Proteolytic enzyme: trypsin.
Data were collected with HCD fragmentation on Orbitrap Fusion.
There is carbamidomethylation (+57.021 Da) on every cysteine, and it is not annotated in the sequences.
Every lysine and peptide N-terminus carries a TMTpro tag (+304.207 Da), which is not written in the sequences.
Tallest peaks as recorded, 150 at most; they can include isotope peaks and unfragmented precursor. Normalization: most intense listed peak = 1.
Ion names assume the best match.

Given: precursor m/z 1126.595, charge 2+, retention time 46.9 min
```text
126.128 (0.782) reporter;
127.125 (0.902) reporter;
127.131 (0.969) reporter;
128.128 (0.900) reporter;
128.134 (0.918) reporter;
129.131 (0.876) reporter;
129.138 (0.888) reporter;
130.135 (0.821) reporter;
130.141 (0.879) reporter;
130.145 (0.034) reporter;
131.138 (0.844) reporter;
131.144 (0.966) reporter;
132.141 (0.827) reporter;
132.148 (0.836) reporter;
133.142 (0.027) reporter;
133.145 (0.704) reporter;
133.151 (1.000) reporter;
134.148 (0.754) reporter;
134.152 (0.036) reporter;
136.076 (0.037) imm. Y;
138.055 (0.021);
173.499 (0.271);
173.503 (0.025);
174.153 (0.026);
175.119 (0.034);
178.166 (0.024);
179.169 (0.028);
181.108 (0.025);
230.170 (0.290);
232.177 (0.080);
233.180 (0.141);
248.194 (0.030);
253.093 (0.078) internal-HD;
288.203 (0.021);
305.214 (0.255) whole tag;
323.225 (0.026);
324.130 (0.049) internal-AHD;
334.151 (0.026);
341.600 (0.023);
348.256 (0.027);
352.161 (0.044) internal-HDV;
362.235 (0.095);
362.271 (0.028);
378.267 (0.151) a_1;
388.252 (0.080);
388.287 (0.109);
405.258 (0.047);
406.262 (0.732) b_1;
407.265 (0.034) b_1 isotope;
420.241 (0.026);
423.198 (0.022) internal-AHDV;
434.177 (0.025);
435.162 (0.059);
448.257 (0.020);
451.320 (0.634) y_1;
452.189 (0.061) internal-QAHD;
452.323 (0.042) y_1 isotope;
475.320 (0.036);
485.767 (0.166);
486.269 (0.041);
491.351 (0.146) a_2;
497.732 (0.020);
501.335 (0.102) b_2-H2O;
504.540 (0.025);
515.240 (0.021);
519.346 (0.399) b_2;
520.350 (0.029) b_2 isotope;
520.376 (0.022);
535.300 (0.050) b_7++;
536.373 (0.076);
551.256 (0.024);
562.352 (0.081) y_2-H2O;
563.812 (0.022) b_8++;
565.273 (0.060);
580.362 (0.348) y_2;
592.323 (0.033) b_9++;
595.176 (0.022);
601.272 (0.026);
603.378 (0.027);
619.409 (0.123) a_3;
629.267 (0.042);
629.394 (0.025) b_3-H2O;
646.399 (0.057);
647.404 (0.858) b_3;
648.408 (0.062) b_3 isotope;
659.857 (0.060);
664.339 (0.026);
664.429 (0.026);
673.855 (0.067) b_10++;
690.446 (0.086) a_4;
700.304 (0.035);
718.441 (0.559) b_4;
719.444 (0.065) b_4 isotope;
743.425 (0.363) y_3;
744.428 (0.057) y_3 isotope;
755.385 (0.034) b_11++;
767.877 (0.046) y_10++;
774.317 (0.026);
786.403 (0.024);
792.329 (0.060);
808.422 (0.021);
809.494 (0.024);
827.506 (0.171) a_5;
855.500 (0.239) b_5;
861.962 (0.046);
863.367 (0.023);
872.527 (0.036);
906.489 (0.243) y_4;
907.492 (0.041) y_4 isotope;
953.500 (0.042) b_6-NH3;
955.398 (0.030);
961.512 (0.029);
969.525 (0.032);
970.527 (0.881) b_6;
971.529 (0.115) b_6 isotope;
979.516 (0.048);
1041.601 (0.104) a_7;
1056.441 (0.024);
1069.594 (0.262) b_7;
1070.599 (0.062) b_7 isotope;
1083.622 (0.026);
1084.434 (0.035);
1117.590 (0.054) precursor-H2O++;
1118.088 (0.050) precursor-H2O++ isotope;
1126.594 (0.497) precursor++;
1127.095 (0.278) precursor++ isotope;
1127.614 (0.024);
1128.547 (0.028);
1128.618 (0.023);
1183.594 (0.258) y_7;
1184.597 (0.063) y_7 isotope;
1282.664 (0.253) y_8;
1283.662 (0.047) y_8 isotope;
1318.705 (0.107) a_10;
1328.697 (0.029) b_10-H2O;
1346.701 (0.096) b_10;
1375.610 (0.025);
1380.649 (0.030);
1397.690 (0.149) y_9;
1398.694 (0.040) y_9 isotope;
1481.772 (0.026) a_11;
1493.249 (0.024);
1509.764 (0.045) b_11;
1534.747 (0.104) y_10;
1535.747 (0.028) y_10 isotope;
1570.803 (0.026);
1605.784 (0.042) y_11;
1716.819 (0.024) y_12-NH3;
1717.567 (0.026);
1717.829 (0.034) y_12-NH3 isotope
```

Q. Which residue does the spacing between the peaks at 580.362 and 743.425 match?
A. A difference of 163.063 is observed; it matches tyrosine (Y), residue mass 163.063.

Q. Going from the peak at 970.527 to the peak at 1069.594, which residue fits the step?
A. The gap comes to 99.067. The residue that fits is valine (V), residue mass 99.068.

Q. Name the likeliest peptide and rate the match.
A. TIQAHDVGGYYYEK
How sure: firm, 99%

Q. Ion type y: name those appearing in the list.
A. y1, y2, y3, y4, y7, y8, y9, y10 and y11.

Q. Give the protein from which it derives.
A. Microtubule-associated protein 1B (Map1b, P15205), residues 1888 to 1901.

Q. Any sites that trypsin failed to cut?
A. Count: 0.